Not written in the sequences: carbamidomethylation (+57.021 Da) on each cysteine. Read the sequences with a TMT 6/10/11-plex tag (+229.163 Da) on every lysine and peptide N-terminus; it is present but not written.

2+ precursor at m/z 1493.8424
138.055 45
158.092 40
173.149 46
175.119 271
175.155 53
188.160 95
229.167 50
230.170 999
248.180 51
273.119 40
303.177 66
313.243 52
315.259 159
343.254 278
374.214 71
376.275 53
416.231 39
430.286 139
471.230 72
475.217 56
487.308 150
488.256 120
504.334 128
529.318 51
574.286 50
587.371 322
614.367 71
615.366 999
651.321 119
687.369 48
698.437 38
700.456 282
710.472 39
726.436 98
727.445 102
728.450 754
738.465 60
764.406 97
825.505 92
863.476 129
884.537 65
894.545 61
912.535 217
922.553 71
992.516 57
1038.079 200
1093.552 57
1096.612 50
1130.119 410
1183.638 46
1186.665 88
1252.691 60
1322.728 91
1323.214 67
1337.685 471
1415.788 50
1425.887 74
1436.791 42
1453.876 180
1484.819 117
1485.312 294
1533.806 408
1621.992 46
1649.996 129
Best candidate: LSGQLPSPSKPVPFTEVLYNAQR, almost certain, 99%
Modified residues: only the fixed ones | Calculated mass: 2985.6693 Da | Precursor mass error: +0.3 ppm | Matched intensity: 81% | Protein match: Protein HP-20 homolog (Q2KIT0) | Location: 75-97 | Precursor neutral mass: 2985.670 Da
Marked peaks: 158.092 [y1-17], 175.119 [y1], 230.170 [tag ion], 273.119 [internal SGQ], 303.177 [y2], 315.259 [a1], 343.254 [b1], 374.214 [y3], 430.286 [b2], 471.230 [y4-17], 475.217 [internal PFTE], 487.308 [b3], 488.256 [y4], 574.286 [internal PFTEV], 587.371 [a4], 615.366 [b4], 651.321 [y5], 687.369 [internal PFTEVL], 700.456 [a5], 726.436 [internal PSPSK], 728.450 [b5], 764.406 [y6], 825.505 [b6], 863.476 [y7], 884.537 [a7], 912.535 [b7], 992.516 [y8], 1038.079 [y16^2], 1096.612 [b9], 1130.119 [y18^2], 1186.665 [y19^2], 1322.728 [y22^2], 1337.685 [y11], 1425.887 [a10], 1453.876 [b10], 1533.806 [y13], 1649.996 [b12]

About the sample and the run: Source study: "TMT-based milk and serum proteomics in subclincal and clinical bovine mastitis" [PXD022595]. The sample derives from Bos taurus. The protease here was trypsin. What were the spectra measured on? Q Exactive.